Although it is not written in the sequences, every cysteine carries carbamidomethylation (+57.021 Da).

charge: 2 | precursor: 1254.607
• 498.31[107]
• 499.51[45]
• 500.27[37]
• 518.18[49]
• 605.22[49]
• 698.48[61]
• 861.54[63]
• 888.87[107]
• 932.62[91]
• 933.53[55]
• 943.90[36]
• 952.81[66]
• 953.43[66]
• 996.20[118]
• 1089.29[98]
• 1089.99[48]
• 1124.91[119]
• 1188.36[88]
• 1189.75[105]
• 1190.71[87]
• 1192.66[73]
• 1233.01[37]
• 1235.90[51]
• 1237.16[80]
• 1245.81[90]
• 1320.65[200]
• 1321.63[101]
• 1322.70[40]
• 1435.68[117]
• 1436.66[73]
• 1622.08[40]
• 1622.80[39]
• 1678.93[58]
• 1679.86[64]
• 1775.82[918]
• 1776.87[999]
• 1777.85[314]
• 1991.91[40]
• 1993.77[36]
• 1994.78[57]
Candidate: EMAWSKPGWDECVAYTVPLIR - 0.99
Modifications: only the fixed ones | Elemental formula: C114H170N28O32S2 | Intensity explained: 76% | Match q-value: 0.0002 | Stretches of unproven order: E1-M2, G8-W9, E11-V13, T16-V17, P18-R21
Peak labels: 498.31 = y4, 518.18 = b4, 605.22 = b5, 698.48 = y6, 861.54 = y7, 888.87 = y15^2, 932.62 = y8, 933.53 = y8 13C, 952.81 = y16^2, 996.20 = y17^2, 1089.29 = y18^2, 1124.91 = y19^2, 1188.36 = b10, 1245.81 = parent-18^2, 1320.65 = y11, 1321.63 = y11 13C, 1435.68 = y12, 1436.66 = y12 13C, 1678.93 = y14, 1679.86 = y14 13C, 1775.82 = y15, 1776.87 = y15 13C, 1993.77 = b17-17

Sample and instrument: Origin (species): Magallana gigas. Recorded for this sample: material: gill mitochondria; extract: phosphoprotein-enriched mitochondrial proteins. The enzyme used for digestion was trypsin. How were the ions fragmented? By CID. Fragment masses are of low resolution, good to about 0.5 m/z.